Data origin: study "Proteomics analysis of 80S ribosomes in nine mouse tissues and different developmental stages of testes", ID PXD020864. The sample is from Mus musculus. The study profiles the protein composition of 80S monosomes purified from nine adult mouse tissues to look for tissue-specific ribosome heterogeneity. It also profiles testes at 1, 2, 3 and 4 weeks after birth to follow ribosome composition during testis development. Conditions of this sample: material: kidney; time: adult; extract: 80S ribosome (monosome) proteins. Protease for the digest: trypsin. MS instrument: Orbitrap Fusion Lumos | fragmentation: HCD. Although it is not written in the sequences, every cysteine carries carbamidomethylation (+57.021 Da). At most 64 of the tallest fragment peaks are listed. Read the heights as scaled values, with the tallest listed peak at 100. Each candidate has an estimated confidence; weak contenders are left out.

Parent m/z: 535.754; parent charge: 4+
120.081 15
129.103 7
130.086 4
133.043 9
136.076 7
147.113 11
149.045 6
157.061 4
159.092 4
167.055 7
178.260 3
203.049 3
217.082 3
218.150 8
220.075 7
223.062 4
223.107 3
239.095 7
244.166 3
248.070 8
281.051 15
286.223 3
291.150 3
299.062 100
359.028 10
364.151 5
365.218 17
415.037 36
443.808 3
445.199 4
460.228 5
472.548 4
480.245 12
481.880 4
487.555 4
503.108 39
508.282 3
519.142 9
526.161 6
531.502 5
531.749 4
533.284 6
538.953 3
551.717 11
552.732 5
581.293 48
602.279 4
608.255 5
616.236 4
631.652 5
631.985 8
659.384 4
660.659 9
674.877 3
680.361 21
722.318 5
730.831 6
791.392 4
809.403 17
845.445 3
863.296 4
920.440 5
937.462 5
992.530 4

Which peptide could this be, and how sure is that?
CSYDEHAKLVQEVTDFAK (99%)

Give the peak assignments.
120.08 → imm. F
129.10 → y1-H2O
130.09 → y1-NH3
133.04 → a1
136.08 → imm. Y
147.11 → y1
217.08 → internal TD
218.15 → y2
220.08 → a2
248.07 → b2
291.15 → y5++
364.15 → internal TDF
365.22 → y3
460.23 → y8-H2O++
480.25 → y4
487.56 → b12+++
526.16 → b4
531.50 → precursor-NH3++++
531.75 → precursor-NH3++++ isotope
538.95 → y14+++
581.29 → y5
602.28 → b10++
631.65 → y16+++
631.99 → y16+++ isotope
660.66 → y17+++
674.88 → y12++
680.36 → y6
722.32 → b12-NH3++
730.83 → b12++
791.39 → y7-H2O
809.40 → y7
863.30 → b7
920.44 → y8-NH3
937.46 → y8